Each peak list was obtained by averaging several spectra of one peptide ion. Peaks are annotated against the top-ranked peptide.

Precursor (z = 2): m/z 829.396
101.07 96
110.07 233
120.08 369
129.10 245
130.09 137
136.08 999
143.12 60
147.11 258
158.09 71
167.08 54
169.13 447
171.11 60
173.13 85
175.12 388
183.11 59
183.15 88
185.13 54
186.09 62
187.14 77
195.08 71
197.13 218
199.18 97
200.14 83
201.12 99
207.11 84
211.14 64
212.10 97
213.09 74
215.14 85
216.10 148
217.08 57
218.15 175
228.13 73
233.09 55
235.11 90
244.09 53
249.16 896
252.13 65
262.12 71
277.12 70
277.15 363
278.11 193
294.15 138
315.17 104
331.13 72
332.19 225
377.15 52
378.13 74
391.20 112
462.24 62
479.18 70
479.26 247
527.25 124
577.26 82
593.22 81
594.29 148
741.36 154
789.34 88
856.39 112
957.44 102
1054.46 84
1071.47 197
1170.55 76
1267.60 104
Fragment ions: 147.11 [y1]; 218.15 [y2]; 332.19 [y3]; 479.26 [y4]; 594.29 [y5]; 741.36 [y6]; 856.39 [y7]; 957.44 [y8]; 1071.47 [y9]; 1170.55 [y10]; 1267.60 [y11]; 277.15 [b2]; 391.20 [b3]; 129.10 [y1-18]; 130.09 [y1-17]; 200.14 [y2-18]; 201.12 [y2-17]; 315.17 [y3-17]; 462.24 [y4-17]; 577.26 [y5-17]; 1054.46 [y9-17]; 249.16 [a2]; 158.09 [int(NA-28)]; 169.13 [int(PV-28)]; 186.09 [int(NA)]; 197.13 [int(PV)]; 212.10 [int(NP)]; 216.10 [int(NT)]; 217.08 [int(TD)]; 262.12 [int(FN)]; 278.11 [int(YN)]; 331.13 [int(NTD)]; 377.15 [int(DFN)]; 378.13 [int(DFD)]; 479.18 [int(TDFD)]; 527.25 [int(PVNTD)]; 120.08 [imm(F)]; 136.08 [imm(Y)]
Best match: LYNPVNTDFDFNAK
Assignment confidence: 99%
Modified residues: none | Molecular formula: C76H108N18O24 | Theoretical neutral mass: 1656.7784 Da | Cleavages seen: 12 of 13 | From protein: Ferrichrome outer membrane transporter/phage receptor (fhuA, P06971) | Residues: 435-448 | Stretches of unproven order: L1-Y2

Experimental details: The sample analysed here came from Escherichia coli. Note that fragmentation was by HCD.